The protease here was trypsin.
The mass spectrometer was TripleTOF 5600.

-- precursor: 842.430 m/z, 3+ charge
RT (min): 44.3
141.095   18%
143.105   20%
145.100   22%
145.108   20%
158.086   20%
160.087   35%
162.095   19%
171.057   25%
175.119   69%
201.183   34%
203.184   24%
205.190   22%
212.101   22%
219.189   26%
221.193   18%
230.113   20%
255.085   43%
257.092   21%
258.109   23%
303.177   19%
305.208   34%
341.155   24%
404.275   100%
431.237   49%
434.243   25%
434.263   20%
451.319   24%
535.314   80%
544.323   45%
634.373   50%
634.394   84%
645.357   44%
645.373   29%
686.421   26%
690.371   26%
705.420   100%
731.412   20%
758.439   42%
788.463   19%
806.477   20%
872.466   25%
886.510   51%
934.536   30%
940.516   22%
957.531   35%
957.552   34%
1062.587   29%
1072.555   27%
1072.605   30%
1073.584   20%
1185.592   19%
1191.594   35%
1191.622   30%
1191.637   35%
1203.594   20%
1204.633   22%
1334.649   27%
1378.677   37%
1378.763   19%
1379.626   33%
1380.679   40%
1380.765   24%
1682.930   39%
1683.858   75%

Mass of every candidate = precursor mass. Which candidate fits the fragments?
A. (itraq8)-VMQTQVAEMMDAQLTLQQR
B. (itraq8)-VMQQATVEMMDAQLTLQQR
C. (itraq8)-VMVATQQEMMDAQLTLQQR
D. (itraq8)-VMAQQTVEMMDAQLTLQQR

C.

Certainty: 0.99
Labelled peaks:
mz,ion
175.12,y1
212.10,int TQ-H2O
230.11,int TQ
258.11,int QE
303.18,y2
404.28,b1
431.24,y3
535.31,b2
544.32,y4
634.39,b3
645.37,y5
705.42,b4
758.44,y6
788.46,b5-H2O
806.48,b5
886.51,y7
934.54,b6
940.52,y8-NH3
957.55,y8
1062.59,b7
1072.56,y9
1185.59,y10-H2O
1191.64,b8
1203.59,y10
1334.65,y11